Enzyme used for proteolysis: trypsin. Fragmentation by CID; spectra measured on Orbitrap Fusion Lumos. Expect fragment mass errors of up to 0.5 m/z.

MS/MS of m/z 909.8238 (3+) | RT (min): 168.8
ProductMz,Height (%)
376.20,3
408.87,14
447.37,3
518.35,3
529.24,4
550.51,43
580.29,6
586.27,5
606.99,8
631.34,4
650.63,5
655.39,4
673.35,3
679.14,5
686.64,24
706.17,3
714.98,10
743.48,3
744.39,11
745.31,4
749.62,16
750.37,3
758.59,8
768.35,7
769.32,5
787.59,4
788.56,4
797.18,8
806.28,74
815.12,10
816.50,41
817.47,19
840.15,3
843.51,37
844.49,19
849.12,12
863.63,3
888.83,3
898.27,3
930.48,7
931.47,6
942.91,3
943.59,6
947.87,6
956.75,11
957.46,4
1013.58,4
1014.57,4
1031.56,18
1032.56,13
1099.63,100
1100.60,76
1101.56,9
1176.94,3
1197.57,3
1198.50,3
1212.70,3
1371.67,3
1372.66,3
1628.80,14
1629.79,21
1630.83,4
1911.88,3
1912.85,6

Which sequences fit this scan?
* (tmt)-C(cam)QILVSTPDGAGSLPWPGGSAAK(tmt)	0.99

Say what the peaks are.
376.20 -> y1, 408.87 -> y7^2, 447.37 -> y2, 550.51 -> y9^2, 606.99 -> y10^2, 631.34 -> b3, 679.14 -> y12^2, 686.64 -> b11^2, 744.39 -> b4, 745.31 -> b4 M+1, 749.62 -> b13-18^2, 758.59 -> b13^2, 806.28 -> b14-18^2, 815.12 -> b14^2, 816.50 -> y7, 817.47 -> y7 M+1, 843.51 -> b5, 844.49 -> b5 M+1, 849.12 -> y16^2, 863.63 -> b15^2, 930.48 -> b6, 942.91 -> y18^2, 956.75 -> b16^2, 1013.58 -> b7-18, 1031.56 -> b7, 1032.56 -> b7 M+1, 1099.63 -> y9, 1100.60 -> y9 M+1, 1212.70 -> y10, 1371.67 -> b11, 1372.66 -> b11 M+1, 1628.80 -> b14, 1911.88 -> b16